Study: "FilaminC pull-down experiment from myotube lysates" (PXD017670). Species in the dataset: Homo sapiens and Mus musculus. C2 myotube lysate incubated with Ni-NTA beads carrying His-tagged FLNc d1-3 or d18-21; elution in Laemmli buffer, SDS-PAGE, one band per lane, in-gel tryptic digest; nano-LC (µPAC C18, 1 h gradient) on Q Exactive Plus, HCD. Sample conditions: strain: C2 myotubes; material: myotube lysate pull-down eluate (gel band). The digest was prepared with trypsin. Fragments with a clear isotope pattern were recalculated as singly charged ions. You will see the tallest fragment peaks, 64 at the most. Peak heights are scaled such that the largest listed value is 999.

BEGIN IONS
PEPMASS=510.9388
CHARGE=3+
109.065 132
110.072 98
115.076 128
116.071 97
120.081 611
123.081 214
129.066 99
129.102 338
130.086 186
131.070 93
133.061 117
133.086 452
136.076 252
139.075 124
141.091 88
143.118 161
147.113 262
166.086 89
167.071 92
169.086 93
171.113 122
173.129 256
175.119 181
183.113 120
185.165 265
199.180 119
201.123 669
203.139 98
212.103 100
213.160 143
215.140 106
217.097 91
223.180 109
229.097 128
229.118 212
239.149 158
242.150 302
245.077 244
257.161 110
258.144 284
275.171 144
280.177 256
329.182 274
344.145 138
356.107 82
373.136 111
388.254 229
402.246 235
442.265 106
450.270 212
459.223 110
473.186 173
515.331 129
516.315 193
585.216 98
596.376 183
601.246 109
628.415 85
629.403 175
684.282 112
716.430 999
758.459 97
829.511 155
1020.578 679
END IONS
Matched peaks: 147.113 = y1, 275.171 = y2, 388.254 = y3, 516.315 = y4, 629.403 = y5, 716.430 = y6, 829.511 = y7, 229.118 = b2, 344.145 = b3, 473.186 = b4, 601.246 = b5, 129.102 = y1-18, 130.086 = y1-17, 257.161 = y2-18, 258.144 = y2-17, 684.282 = b6-18, 201.123 = a2, 329.182 = internal SLQ, 373.136 = internal DEQ, 442.265 = internal LSLQ
Rank 1: VEDEQTLSLQLQK (confident)
Calculated mass: 1529.7937 Da | Precursor mass error: +0.6 ppm | Matched intensity: 39% | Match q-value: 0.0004 | Residues the ladder does not order: V1-E2